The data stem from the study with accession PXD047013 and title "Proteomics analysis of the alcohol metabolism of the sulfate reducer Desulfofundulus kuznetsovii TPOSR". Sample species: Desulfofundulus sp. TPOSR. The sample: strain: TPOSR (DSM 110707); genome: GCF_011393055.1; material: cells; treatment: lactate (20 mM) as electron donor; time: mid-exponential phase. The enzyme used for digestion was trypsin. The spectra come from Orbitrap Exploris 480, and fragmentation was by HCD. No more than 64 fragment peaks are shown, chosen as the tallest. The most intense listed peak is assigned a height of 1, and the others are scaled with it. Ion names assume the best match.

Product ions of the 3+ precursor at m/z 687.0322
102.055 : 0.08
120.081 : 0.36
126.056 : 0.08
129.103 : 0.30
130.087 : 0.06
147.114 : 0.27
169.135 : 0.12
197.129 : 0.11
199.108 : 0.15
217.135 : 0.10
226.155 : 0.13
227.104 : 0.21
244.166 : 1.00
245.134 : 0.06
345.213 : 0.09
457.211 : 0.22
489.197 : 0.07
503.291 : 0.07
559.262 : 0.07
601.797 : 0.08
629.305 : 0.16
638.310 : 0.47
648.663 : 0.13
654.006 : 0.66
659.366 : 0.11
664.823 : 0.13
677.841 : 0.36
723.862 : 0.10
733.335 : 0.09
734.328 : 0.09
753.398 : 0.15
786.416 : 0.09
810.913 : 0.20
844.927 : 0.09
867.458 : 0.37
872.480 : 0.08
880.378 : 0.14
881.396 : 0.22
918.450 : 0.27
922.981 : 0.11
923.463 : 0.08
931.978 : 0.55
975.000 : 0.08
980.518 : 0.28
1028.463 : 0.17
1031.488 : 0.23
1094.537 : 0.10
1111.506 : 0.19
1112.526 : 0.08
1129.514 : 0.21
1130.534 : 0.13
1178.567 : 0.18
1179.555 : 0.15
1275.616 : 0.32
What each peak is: 102.055: imm E, 129.103: y1-18, 130.087: y1-17, 147.114: y1, 169.135: a2, 197.129: b2, 654.006: y18(3+), 659.366: y6, 753.398: y14(2+), 810.913: y15(2+), 867.458: y16(2+), 872.480: y8, 922.981: y17-18(2+), 923.463: y17-17(2+), 931.978: y17(2+), 980.518: y18(2+), 1094.537: y10
Best hit: VPELDAQLVAENVAAQIEK, carrying a sodium ion in place of a proton (+21.982 Da) at an undetermined site (fairly confident, 90%)
Protein match: Small ribosomal subunit protein uS3 (rpsC, A0A1M6G884)
Protein positions: 108-126